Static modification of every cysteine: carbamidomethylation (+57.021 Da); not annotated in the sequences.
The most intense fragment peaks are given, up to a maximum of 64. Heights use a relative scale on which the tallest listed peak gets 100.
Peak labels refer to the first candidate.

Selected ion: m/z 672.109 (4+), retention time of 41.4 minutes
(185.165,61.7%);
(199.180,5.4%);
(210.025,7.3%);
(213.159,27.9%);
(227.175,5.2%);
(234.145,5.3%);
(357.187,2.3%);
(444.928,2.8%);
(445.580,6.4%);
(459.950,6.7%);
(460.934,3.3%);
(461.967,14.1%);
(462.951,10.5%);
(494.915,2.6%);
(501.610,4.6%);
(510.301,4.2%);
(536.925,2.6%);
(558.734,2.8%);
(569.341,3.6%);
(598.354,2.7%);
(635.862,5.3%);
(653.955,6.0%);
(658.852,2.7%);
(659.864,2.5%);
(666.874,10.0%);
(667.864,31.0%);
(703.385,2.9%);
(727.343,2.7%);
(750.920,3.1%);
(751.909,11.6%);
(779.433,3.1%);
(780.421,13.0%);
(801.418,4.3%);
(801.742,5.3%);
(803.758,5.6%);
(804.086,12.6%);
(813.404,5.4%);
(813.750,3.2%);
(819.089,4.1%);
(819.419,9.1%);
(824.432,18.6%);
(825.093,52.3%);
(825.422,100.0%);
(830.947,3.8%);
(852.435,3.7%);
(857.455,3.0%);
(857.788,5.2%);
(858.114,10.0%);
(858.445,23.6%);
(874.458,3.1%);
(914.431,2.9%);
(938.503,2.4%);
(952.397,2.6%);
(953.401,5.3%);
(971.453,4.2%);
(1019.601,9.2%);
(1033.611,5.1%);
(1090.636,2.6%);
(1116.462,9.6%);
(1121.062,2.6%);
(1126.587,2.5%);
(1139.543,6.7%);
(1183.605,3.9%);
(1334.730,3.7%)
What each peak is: 234.145 y(2); 598.354 y(6); 1019.601 y(10); 510.301 y(10)²⁺; 1090.636 y(11); 1334.730 y(13); 667.864 y(13)²⁺; 445.580 y(13)³⁺; 703.385 y(14)²⁺; 751.909 y(15)²⁺; 501.610 y(15)³⁺; 780.421 y(16)²⁺; 830.947 y(17)²⁺; 874.458 y(18)²⁺; 801.418 y(24)³⁺; 825.093 y(25)³⁺; 858.114 y(26)³⁺; 213.159 b(2); 569.341 b(5); 938.503 b(9); 1126.587 b(11); 1183.605 b(12); 635.862 y(13)-CH4SO²⁺; 185.165 a(2); 357.187 internal AER; 825.422 y(25)³⁺ iso1; 858.445 y(26)³⁺ iso1
Matches:
- IVAERPGTNSTGPAPM[Oxidation]APPRAPGPLSK | high
Calculated monoisotopic mass: 2684.4068 Da
Share of listed intensity explained: 66%
Bond coverage: 14 of 26
Protein match: Transcription intermediary factor 1-beta (TRIM28, Q13263)
Observed mass: 2684.407 Da
Residues whose order the peaks leave open: E4-R5, P6-N9, P15-M16, P18-A21, P22-L25, S26-K27

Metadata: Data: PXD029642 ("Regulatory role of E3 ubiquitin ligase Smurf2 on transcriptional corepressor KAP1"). Source organism: Homo sapiens. Digestion protease: trypsin. Recorded with HCD fragmentation (instrument: Q Exactive).